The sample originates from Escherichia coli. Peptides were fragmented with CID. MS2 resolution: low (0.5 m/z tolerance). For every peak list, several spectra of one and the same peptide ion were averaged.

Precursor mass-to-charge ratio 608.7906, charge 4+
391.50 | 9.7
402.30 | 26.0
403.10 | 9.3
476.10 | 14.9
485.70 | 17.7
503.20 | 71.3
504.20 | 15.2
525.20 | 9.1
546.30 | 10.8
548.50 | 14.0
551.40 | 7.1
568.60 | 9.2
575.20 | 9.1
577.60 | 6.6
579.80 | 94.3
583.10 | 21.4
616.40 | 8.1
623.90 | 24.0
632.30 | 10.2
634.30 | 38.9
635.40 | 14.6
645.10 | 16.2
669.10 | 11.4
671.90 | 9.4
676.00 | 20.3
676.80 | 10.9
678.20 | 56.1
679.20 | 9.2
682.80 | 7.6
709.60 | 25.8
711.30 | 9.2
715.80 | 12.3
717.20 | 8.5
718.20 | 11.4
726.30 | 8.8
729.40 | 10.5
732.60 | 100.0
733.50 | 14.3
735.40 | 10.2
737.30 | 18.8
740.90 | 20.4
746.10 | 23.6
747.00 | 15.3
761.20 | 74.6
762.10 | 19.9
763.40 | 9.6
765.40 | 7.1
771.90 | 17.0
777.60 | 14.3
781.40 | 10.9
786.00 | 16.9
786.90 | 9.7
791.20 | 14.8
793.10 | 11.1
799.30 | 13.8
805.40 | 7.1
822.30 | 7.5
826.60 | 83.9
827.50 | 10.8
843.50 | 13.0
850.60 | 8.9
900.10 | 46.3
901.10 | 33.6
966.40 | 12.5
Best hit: VPAYDPEAVAEHAIGMM[Oxidation]MTLNR - 75%; alternatively VPAYDPEAVAEHAIGM[Oxidation]MMTLNR - 20%
Same sequence; the site is what is uncertain.
Protein match: D-lactate dehydrogenase (ldhA, P52643)
Annotation under the best match:
402.30,y_3
503.20,y_4
634.30,y_5
781.40,y_6
577.60,y_10^2
546.30,b_5
676.00,b_13^2
732.60,b_14^2
761.20,b_15^2
826.60,b_16^2
900.10,b_17^2
746.10,y_13^2 or y_20^3
403.10,y_3 iso1
504.20,y_4 iso1
635.40,y_5 iso1